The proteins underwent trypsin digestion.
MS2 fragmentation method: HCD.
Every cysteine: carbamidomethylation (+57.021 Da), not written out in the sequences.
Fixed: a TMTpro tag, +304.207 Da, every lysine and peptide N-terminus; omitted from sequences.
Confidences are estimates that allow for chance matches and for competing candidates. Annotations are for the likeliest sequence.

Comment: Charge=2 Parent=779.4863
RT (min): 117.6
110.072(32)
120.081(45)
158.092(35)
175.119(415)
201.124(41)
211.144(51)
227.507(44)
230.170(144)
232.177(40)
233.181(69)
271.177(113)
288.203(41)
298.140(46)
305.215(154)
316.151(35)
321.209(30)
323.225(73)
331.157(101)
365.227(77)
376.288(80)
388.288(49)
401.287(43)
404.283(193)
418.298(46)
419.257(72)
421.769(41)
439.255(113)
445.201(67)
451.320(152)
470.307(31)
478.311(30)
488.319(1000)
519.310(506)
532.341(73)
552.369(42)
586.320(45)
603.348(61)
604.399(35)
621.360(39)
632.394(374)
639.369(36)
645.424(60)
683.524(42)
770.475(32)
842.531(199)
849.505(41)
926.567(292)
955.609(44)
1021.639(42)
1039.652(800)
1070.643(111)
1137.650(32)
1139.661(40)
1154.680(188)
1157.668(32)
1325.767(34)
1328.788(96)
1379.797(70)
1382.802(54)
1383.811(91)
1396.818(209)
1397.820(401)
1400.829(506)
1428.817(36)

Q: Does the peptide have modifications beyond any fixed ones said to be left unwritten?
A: No reportable modification.

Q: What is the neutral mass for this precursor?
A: The calculation (m/z − 1.00728) × 2 returns 1556.958 Da.

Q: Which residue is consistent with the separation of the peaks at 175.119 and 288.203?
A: The gap is 113.084, which matches leucine or isoleucine (L/I), residue mass 113.084.

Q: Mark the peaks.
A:
y1	175.119
y2	288.203
y3	401.287
y4	488.319
y5	603.348
y8	926.567
y9	1039.652
y10	1154.680
b1	404.283
b2	519.310
b3	632.394
b5	842.531
b6	955.609
b7	1070.643
b8	1157.668
y1-NH3	158.092
y2-NH3	271.177
y4-H2O	470.307
y5-NH3	586.320
y9-H2O	1021.639
y10-NH3	1137.650
b8-H2O	1139.661
a1	376.288
a3	604.399
parent-H2O++	770.475
internal SL	201.124
internal LP	211.144
internal IDS-H2O	298.140
internal IDS	316.151
internal DLPL	439.255
internal PLIDSL	639.369
intact tag	305.215

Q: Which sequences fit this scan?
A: VDLPLIDSLIR 90%